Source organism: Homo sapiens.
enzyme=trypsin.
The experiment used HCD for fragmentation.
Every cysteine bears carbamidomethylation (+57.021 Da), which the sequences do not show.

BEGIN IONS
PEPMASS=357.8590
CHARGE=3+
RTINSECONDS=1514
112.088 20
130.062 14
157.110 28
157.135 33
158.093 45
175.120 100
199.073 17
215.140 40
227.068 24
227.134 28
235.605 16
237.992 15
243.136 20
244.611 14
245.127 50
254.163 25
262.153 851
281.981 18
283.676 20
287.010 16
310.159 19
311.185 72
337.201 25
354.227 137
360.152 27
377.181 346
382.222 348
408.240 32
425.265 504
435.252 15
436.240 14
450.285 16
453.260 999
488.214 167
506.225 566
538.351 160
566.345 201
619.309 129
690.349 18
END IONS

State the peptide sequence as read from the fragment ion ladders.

The precursor at m/z 357.8590, charge 3+, has a neutral mass of 1070.555 Da.

y ladder (C-terminus first), start = water + proton (19.018):
y1 175.120: +156.102 = R
y2 262.153: +87.033 = S
y3 377.181: +115.028 = D
y4 506.225: +129.044 = E
y5 619.309: +113.084 = L/I
y6 690.349: +71.040 = A
Remainder from the last y ion to MH+: 381.21 = an unresolved gap

From a start of one proton (1.007), the b ions read from the N-terminal end:
b2 254.163: +253.156 = a mass that would fit P + R
b3 311.185: +57.022 = G
b4 382.222: +71.037 = A
b5 453.260: +71.038 = A
b6 566.345: +113.085 = L/I

Together the steps give (253.156 Da)GAALEDSR, with each open stretch written as its mass. Read L as L or I.

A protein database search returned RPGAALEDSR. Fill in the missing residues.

253.156 Da is RP, whose residues add up to 253.154.
The peptide's calculated mass is 1070.547 Da.

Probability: 99%
Explained peaks: 112.09 Imm-R-NH3, 157.11 y1-H2O, 158.09 y1-NH3, 175.12 y1, 215.14 internal LE-CO, 227.13 b5^2, 243.14 internal LE, 244.61 y4-H2O^2, 245.13 y2-NH3, 254.16 b2, 262.15 y2, 283.68 b6^2, 310.16 y5^2, 311.19 b3, 354.23 a4, 360.15 y3-NH3, 377.18 y3, 382.22 b4, 425.27 a5, 435.25 b5-H2O, 453.26 b5, 488.21 y4-H2O, 506.23 y4, 538.35 a6, 566.35 b6, 619.31 y5, 690.35 y6